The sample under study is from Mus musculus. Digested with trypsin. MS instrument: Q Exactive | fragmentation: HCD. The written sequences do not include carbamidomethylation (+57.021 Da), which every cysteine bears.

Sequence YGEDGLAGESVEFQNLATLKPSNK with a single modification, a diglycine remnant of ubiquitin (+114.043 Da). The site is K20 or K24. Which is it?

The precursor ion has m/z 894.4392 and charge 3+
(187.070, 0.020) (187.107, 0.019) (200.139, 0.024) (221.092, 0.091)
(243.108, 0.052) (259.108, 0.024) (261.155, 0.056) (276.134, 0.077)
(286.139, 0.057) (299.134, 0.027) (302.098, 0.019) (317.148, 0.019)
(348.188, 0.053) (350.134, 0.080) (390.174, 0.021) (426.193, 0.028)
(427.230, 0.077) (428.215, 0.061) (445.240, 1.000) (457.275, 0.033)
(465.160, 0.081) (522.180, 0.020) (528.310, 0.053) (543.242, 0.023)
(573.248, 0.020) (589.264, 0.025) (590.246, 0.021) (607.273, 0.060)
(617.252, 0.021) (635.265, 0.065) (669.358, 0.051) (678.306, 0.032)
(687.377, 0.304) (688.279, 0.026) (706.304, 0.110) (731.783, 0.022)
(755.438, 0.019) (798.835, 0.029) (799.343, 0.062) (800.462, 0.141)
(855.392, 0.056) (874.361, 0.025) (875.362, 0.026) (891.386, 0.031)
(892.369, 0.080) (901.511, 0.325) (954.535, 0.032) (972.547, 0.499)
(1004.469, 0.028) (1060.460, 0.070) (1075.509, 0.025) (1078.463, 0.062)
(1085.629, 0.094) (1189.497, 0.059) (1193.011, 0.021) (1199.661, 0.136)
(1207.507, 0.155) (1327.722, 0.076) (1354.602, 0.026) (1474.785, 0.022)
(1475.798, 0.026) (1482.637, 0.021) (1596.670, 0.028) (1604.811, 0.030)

Ion evidence (y3 at 348.188 and y4 at 445.240) fits K20, not K24. K20 is the modified position, so the peptide reads YGEDGLAGESVEFQNLATLK(gg)PSNK.

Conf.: 0.99
Assignments: 187.070 -> GE internal | 187.107 -> SV internal | 221.092 -> b2 | 243.108 -> QN internal | 261.155 -> y2 | 276.134 -> FQ internal | 286.139 -> DGL internal | 299.134 -> PSN internal | 302.098 -> GED internal | 348.188 -> y3 | 350.134 -> b3 | 390.174 -> FQN internal | 427.230 -> y4-18 | 428.215 -> y4-17 | 445.240 -> y4 | 457.275 -> TLK(gg) internal | 465.160 -> b4 | 522.180 -> b5 | 528.310 -> ATLK(gg) internal | 607.273 -> a6 | 617.252 -> b6-18 | 635.265 -> b6 | 669.358 -> y5-18 | 678.306 -> a7 | 687.377 -> y5 | 706.304 -> b7 | 800.462 -> y6 | 874.361 -> b9-18 | 875.362 -> b9-18 13C | 892.369 -> b9 | 901.511 -> y7 | 954.535 -> y8-18 | 972.547 -> y8 | 1060.460 -> b11-18 | 1078.463 -> b11 | 1085.629 -> y9 | 1189.497 -> b12-18 | 1199.661 -> y10 | 1207.507 -> b12 | 1327.722 -> y11 | 1474.785 -> y12 | 1475.798 -> y12 13C | 1482.637 -> b14 | 1596.670 -> b15